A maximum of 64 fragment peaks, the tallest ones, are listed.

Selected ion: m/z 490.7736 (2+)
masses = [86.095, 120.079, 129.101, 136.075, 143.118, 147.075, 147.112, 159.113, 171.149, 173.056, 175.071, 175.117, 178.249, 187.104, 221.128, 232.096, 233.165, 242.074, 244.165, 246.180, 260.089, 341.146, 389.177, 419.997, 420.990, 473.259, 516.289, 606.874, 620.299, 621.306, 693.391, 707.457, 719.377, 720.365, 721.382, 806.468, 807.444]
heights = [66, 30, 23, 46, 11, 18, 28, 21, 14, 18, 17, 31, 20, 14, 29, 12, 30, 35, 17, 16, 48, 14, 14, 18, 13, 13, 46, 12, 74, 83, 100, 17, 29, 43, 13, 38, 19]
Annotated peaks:
ion	m/z
y1	147.112
y6	693.391
y7	806.468
b2	175.071
b6	620.299
y1-18	129.101
a2	147.075
immonium L/I	86.095
immonium F	120.079
Top candidate: SSLGFQTLK, probability 95%
Modified residues: none; Precursor error: -1.2 ppm; Share of listed intensity explained: 36%; Precursor neutral mass: 979.533 Da; Order taken from the database: G4-Q6, T7-L8

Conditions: Yeast (Saccharomyces cerevisiae) strains expressing HA-tagged Tom40 or a Tom40-18 variant were compared with a pdr5-deletion strain carrying the empty p426-ADH vector, four replicates each. The design likely probes proteins associated with the mitochondrial outer membrane translocase Tom40. Recorded for this sample: organism: Saccharomyces cerevisiae. Proteins were cut into peptides with trypsin. MS/MS fragmentation: HCD.